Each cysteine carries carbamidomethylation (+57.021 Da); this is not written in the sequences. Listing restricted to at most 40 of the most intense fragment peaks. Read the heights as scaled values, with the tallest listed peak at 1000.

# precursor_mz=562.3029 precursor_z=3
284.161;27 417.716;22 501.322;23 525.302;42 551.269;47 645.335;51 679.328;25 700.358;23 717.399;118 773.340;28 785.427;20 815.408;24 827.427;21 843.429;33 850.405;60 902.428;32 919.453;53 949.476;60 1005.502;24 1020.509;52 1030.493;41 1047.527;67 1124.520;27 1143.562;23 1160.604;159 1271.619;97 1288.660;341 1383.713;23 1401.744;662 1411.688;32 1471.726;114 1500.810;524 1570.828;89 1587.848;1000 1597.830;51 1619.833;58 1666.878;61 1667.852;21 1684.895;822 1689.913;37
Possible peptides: {"PSVLQLQSDSELGRR": "confident, 99%"}
Mods: none
Chemical formula: C70H121N23O25
Mass error: -2.1 ppm
Explained intensity: 83%
Backbone bonds with an ion: 9 of 14
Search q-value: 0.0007
Measured neutral mass: 1683.887 Da
Order not fixed by the main ion series: S8-D9, S10-E11, L12-R15
Explained peaks: 501.322 (y4), 717.399 (y6), 919.453 (y8), 1047.527 (y9), 1160.604 (y10), 1288.660 (y11), 1401.744 (y12), 1500.810 (y13), 1587.848 (y14), 284.161 (b3), 525.302 (b5), 815.408 (y7-NH3), 902.428 (y8-NH3), 1030.493 (y9-NH3), 1143.562 (y10-NH3), 1271.619 (y11-NH3), 1570.828 (y14-NH3), 785.427 (y14-H2O++), 1684.895 (parent)

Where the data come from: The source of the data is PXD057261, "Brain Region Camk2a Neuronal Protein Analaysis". The biological source of the sample is Mus musculus. Conditions of this sample: extract: BONCAT-labelled protein enrichment (DBCO beads). Enzyme used for proteolysis: trypsin. MS instrument: timsTOF Pro.